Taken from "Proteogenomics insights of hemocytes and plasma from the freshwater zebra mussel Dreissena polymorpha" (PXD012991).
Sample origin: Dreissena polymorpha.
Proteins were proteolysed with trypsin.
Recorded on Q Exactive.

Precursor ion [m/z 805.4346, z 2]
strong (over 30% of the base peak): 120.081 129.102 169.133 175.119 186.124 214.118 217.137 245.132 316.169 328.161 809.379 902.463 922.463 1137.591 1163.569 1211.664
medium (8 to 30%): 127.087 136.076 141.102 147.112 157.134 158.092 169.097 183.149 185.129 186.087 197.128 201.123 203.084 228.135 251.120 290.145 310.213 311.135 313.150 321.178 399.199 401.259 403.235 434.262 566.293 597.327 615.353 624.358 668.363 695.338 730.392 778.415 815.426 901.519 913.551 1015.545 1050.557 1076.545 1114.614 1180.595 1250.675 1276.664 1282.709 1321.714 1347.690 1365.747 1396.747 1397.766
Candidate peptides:
  NVNAPVISFAYLSSK [99%]
Calculated mass: 1608.8512 Da | Precursor error: +2.2 ppm | Intensity explained: 36% | Bonds covered: 12 of 14 | Protein match: Uncharacterized protein (DPMN_050942, A0A9D4HLR2) | Taxon: Dreissena polymorpha | Residues whose order the peaks leave open: N1-V2
Annotated peaks:
imm F: 120.081
y1-H2O: 129.102
imm Y: 136.076
y1: 147.112
a2: 186.124
b2: 214.118
int PVI: 310.213
b3-NH3: 311.135
y3: 321.178
b3: 328.161
b4: 399.199
y4: 434.262
y5: 597.327
int PVISFA: 615.353
y6: 668.363
b8-NH3: 778.415
y7: 815.426
y8: 902.463
y9: 1015.545
y10: 1114.614
y11: 1211.664
y12: 1282.709
y13: 1396.747